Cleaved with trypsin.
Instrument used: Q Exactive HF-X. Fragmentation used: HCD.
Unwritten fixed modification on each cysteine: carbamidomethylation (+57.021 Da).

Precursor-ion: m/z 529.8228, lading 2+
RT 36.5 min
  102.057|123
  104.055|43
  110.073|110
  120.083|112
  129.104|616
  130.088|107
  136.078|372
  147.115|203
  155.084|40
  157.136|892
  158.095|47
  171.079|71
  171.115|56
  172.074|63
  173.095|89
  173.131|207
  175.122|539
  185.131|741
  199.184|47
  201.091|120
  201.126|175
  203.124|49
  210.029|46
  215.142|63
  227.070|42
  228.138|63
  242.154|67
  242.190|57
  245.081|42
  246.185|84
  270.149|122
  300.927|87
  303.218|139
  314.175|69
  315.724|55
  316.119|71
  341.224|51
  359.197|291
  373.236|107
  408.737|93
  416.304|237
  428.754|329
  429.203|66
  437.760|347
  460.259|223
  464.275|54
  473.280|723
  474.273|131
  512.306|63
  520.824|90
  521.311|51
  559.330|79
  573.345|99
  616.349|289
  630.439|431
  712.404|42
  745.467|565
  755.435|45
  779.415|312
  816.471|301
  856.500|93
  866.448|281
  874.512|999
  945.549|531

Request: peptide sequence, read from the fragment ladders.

Given a precursor m/z of 529.8228 and a charge of 2+, the neutral mass equals 1057.631 Da.

Take water plus a proton (19.018) as the start and read the y series from the C-terminus:
y1 175.122: +156.104 = R
y2 303.218: +128.096 = K
y3 416.304: +113.086 = L/I
y5 630.439: +214.135 = a gap that fits L/I + T (order open)
y6 745.467: +115.028 = D
y7 874.512: +129.045 = E
y8 945.549: +71.037 = A
Going from the last y ion to the whole peptide (MH+): 113.09 = L/I

b series from the N-terminal end, starting value H+ (1.007):
b2 185.131: +184.124 = a gap that fits A + L/I (order open)
b3 314.175: +129.044 = E
b4 429.203: +115.028 = D

Combined: LAED<214.135>LKR. These steps give only the mass of each gap. L = Leu or Ile.

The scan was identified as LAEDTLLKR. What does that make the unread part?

The gap of 214.135 is TL, calculated 214.132.
Its calculated mass is 1057.613 Da, and the precursor gives 1057.631.

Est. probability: 99%
Annotation: y(7) (874.512), a(2) (157.136), b(2) (185.131), y(8)^2+ (473.280), y(6) (745.467), y(1) (175.122), y(8) (945.549), y(5) (630.439), y(7)^2+ (437.760), y(7)-18^2+ (428.754), y(3) (416.304), y(2) (303.218), imm(E) (102.057), internal AE (201.091), y(6)^2+ (373.236), y(7)-18 (856.500), internal AE-28 (173.095), internal AED (316.119), b(3) (314.175), b(4) (429.203), internal TL (215.142), internal LK (242.190), y(5)^2+ (315.724), y(8)-18^2+ (464.275), p-17^2+ (521.311), y(1)-17 (158.095), internal ED-18 (227.070), internal ED (245.081)